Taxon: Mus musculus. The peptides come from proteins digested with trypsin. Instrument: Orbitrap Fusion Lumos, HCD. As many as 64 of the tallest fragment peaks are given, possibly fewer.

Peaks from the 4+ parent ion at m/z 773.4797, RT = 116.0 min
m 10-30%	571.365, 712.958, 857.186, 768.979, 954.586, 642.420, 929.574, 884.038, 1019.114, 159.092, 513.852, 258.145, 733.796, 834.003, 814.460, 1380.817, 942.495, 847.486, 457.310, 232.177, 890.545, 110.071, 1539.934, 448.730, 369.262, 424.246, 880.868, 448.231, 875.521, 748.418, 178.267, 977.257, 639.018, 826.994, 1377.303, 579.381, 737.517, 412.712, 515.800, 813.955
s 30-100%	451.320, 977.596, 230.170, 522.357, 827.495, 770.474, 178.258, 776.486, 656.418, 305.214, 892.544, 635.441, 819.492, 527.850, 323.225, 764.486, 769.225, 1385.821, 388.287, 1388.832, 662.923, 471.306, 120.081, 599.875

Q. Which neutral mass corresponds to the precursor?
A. Neutral mass: 3089.890 Da; formula: (m/z − 1.00728) × 4.

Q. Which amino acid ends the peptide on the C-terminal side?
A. Lysine (K).

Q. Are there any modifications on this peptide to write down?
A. Yes. Present: a TMTpro tag on the N-terminus, a TMTpro tag on K1, a TMTpro tag on K12 and a TMTpro tag on K17.

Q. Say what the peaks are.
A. 451.320 y1+; 522.357 y2+; 635.441 y3+; 764.486 y4+; 892.544 y5+; 662.923 y6++; 776.486 y8++; 834.003 y9++; 890.545 y10++; 1019.114 y13++; 737.517 b1+; 369.262 b1++; 471.306 b3++; 527.850 b4++; 571.365 b5++; 599.875 b6++; 656.418 b7++; 712.958 b8++; 1539.934 b9+; 770.474 b9++; 827.495 b10++; 884.038 b11++; 733.796 b12+++; 819.492 b14+++; 857.186 b15+++; 880.868 b16+++; 875.521 y5-NH3+; 768.979 prec-H2O++++; 769.225 prec-NH3++++; 258.145 int(LSG); 120.081 imm. F; 305.214 cleaved tag

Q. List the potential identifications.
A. [TMTpro]-K[TMTpro]GFLSGLLDNIK[TMTpro]QELAK[TMTpro]
Posterior probability: 0.99

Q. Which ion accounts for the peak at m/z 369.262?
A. It is b1++ at m/z 369.262: the first residue (K), charge 2+.